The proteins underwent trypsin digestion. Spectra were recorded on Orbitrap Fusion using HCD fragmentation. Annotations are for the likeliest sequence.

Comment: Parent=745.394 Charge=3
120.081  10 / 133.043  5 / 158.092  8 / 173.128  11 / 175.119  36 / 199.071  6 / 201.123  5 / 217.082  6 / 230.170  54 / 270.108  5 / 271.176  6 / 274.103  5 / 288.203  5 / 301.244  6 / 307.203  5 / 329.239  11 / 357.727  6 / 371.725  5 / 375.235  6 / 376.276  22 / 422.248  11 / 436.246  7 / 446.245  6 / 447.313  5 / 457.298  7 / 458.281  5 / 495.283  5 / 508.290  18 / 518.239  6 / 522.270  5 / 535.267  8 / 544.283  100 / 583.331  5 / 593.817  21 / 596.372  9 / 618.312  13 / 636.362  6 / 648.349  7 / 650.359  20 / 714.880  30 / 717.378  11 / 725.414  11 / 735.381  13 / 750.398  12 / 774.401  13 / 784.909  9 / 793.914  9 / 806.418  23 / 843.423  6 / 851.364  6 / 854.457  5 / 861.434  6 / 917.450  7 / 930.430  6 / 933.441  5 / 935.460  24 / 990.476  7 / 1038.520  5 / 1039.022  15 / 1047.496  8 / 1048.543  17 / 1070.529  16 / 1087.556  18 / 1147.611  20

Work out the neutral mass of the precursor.
Applying (m/z − 1.00728) × 3 yields 2233.160 Da.

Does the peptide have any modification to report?
Yes, this peptide carries a TMT 6/10/11-plex tag on the N-terminus and carbamidomethylation on C14.

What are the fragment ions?
y1 +R 175.119
y2 +L 288.203
y3 +S 375.235
y4 +C(cam) 535.267
y5 +L 648.349
y6 +S 735.381
y7 +A 806.418
y8 +E 935.460
y9 +L 1048.543
y10 +V 1147.611
b1 +(tmt)-V 329.239
b2 +Q 457.298
b3(2+) +R 307.203
b4(2+) +E 371.725
b5(2+) +E 436.246
b7 +TD 1087.556
b7(2+) 544.283
b8(2+) +V 593.817
b9(2+) +L 650.359
b10(2+) +E 714.880
b11(2+) +A 750.398
b12(2+) +S 793.914
y1-NH3 158.092
y2-NH3 271.176
y4-NH3 518.239
y8-H2O 917.450
b3-NH3 596.372
b4-NH3 725.414
b5-NH3 854.457
b7-NH3 1070.529
b12-H2O(2+) 784.909
a1 301.244
internal-SL-CO 173.128
internal-TD-H2O 199.071
internal-SL 201.123
internal-TD 217.082
immonium C(cam) 133.043
whole tag 230.170

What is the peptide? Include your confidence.
(tmt)-VQREETDVLEASLC(cam)SLR (confidence 99%)